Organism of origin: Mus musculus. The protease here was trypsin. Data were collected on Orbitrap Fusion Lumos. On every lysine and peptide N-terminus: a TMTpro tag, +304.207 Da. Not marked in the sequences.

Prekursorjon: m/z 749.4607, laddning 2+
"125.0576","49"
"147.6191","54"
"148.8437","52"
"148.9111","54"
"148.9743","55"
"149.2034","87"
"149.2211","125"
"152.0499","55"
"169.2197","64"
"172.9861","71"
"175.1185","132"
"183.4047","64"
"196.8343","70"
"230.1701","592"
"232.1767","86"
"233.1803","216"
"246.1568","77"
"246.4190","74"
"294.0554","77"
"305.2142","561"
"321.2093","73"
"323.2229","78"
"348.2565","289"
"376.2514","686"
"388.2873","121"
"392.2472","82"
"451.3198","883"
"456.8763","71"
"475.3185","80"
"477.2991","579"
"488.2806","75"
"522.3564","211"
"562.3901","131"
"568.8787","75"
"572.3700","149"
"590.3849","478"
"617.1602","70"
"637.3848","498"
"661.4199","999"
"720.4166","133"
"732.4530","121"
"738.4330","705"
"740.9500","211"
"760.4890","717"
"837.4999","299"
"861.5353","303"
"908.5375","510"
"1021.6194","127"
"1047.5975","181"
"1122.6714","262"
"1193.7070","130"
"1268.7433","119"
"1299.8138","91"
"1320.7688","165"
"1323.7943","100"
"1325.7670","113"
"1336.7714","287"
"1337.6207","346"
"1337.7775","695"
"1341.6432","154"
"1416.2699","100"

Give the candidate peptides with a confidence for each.
ATIAVTGEK 99%

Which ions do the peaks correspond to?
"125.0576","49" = unassigned
"147.6191","54" = unassigned
"148.8437","52" = unassigned
"148.9111","54" = unassigned
"148.9743","55" = unassigned
"149.2034","87" = unassigned
"149.2211","125" = unassigned
"152.0499","55" = unassigned
"169.2197","64" = unassigned
"172.9861","71" = unassigned
"175.1185","132" = unassigned
"183.4047","64" = unassigned
"196.8343","70" = unassigned
"230.1701","592" = unassigned
"232.1767","86" = unassigned
"233.1803","216" = unassigned
"246.1568","77" = unassigned
"246.4190","74" = unassigned
"294.0554","77" = unassigned
"305.2142","561" = whole tag
"321.2093","73" = unassigned
"323.2229","78" = unassigned
"348.2565","289" = a1
"376.2514","686" = b1
"388.2873","121" = unassigned
"392.2472","82" = unassigned
"451.3198","883" = y1
"456.8763","71" = unassigned
"475.3185","80" = unassigned
"477.2991","579" = b2
"488.2806","75" = unassigned
"522.3564","211" = unassigned
"562.3901","131" = a3
"568.8787","75" = unassigned
"572.3700","149" = b3-H2O
"590.3849","478" = b3
"617.1602","70" = unassigned
"637.3848","498" = y3
"661.4199","999" = b4
"720.4166","133" = y4-H2O
"732.4530","121" = unassigned
"738.4330","705" = y4
"740.9500","211" = p-NH3^2
"760.4890","717" = b5
"837.4999","299" = y5
"861.5353","303" = b6
"908.5375","510" = y6
"1021.6194","127" = y7
"1047.5975","181" = b8
"1122.6714","262" = y8
"1193.7070","130" = unassigned
"1268.7433","119" = unassigned
"1299.8138","91" = unassigned
"1320.7688","165" = unassigned
"1323.7943","100" = unassigned
"1325.7670","113" = unassigned
"1336.7714","287" = unassigned
"1337.6207","346" = unassigned
"1337.7775","695" = unassigned
"1341.6432","154" = unassigned
"1416.2699","100" = unassigned

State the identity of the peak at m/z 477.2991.
Peak at m/z 477.2991, assigned b2: the first 2 residues (AT), charge 1+.

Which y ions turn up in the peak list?
y1, y3, y4, y5, y6, y7 and y8.

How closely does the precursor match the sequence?
The error is +0.6 ppm relative to the theoretical m/z of 749.4602.